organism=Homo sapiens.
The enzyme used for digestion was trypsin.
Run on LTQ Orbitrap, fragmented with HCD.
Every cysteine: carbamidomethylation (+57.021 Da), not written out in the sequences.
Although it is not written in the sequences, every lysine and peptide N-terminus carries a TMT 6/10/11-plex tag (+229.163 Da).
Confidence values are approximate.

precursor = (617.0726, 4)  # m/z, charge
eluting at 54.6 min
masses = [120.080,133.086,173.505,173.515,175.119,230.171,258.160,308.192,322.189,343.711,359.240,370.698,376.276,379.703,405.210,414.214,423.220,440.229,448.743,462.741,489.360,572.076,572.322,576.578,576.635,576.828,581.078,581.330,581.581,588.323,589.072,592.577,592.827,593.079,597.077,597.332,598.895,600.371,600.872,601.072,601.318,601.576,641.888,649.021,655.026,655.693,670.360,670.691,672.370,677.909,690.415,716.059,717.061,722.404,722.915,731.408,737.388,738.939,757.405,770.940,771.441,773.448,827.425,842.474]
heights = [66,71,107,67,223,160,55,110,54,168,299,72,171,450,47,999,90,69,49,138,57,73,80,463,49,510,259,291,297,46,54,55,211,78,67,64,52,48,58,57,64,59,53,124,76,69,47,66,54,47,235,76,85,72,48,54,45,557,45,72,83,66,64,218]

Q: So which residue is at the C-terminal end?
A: Arginine [R].

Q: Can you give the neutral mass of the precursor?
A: 2464.261 Da, obtained as 4 × (m/z − 1.00728).

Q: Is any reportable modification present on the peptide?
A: Yes, the peptide carries phosphorylation on S5 and oxidation on M8.

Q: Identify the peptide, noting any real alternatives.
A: REQDS[Phospho]PPM[Oxidation]KPSALDAIR
Reliability: secure, 99%
Lower-ranked matches: none found

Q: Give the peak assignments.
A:
ion	m/z
y1	175.12
y3	359.24
y8	842.47
y9^2	600.37
y11^2	722.40
y12^2	770.94
b2^2	258.16
b3^2	322.19
b4^2	379.70
y11-64^2	690.42
y12-64^2	738.94
b4-18^2	370.70
b5-98	827.43
b5-98^2	414.21
b6-98^2	462.74
p-98^4	592.58
p-64^4	601.07
intact tag	230.17
y9^2 iso1	600.87
p-64^4 iso1	601.32
y12^2 iso1	771.44

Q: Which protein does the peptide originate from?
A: Reticulon-1 (RTN1, Q16799), residues 483 to 499.

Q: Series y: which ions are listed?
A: y1, y3, y8, y9, y11 and y12.

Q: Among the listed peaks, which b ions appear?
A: b2, b3 and b4.